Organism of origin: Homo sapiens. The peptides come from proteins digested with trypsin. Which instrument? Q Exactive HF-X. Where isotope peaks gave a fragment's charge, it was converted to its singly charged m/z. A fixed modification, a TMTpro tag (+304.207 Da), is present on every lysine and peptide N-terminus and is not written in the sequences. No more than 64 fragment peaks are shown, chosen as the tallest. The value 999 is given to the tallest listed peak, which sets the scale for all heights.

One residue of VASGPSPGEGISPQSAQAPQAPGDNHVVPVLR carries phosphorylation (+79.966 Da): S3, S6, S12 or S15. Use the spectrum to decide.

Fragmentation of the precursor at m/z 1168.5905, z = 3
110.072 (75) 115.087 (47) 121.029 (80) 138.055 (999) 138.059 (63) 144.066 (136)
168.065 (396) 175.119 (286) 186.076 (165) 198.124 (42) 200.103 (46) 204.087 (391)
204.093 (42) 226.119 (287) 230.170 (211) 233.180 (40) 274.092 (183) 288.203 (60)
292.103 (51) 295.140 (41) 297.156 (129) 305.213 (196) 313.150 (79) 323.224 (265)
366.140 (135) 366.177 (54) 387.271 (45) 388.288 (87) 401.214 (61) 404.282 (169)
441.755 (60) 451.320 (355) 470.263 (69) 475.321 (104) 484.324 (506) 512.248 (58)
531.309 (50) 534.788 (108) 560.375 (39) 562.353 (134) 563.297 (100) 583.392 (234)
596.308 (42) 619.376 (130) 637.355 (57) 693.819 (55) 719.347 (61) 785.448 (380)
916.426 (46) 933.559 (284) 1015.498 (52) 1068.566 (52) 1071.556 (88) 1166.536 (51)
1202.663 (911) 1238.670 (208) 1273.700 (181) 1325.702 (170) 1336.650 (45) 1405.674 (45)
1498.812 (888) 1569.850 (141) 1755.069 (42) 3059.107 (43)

Compatible with b3 at 562.353 and b4 at 619.376: S6. Not compatible: S3. Placement on S6 fits b9 at 1166.536 and b11 at 1336.650; placement on S12 does not. What is seen for b9 at 1166.536 and b11 at 1336.650 fits S6 and does not fit S15. The modified residue is S6: VASGPS[Phospho]PGEGISPQSAQAPQAPGDNHVVPVLR.

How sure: 99%
Interpreted peaks: 175.119 [y1], 288.203 [y2], 387.271 [y3], 484.324 [y4], 583.392 [y5], 933.559 [y8], 1202.663 [y11], 1273.700 [y12], 637.355 [y12++], 1498.812 [y14], 1569.850 [y15], 404.282 [b1], 475.321 [b2], 562.353 [b3], 619.376 [b4], 1166.536 [b9], 1336.650 [b11], 785.448 [b6-H3PO4], 1068.566 [b9-H3PO4], 1238.670 [b11-H3PO4], 1325.702 [b12-H3PO4], 1405.674 [b12-H2O], 198.124 [PQ-CO internal], 200.103 [AQ internal], 226.119 [PQ internal], 295.140 [SPQ-H2O internal], 297.156 [QAP internal], 313.150 [SPQ internal], 512.248 [PQSAQ internal], 110.072 [imm. H], 305.213 [intact tag]